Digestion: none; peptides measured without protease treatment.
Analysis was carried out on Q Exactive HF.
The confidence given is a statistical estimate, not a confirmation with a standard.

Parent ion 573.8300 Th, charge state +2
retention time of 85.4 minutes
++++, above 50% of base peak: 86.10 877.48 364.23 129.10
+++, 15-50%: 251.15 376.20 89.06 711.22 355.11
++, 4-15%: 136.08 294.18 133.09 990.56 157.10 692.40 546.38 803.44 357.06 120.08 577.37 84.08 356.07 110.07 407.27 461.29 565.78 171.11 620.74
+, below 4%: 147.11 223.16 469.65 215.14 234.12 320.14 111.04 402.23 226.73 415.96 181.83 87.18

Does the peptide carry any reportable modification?
No.

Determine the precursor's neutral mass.
Result 1145.645 Da; calc: (m/z − 1.00728) × 2.

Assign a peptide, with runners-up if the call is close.
- GVIGQDGLLFK, high, 99%

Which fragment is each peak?
imm K-17 = 84.08 | imm L/I = 86.10 | imm F = 120.08 | a2 = 129.10 | y1 = 147.11 | b2 = 157.10 | int(IG) = 171.11 | y2 = 294.18 | y3 = 407.27 | y5 = 577.37 | y6 = 692.40 | y8 = 877.48 | y9 = 990.56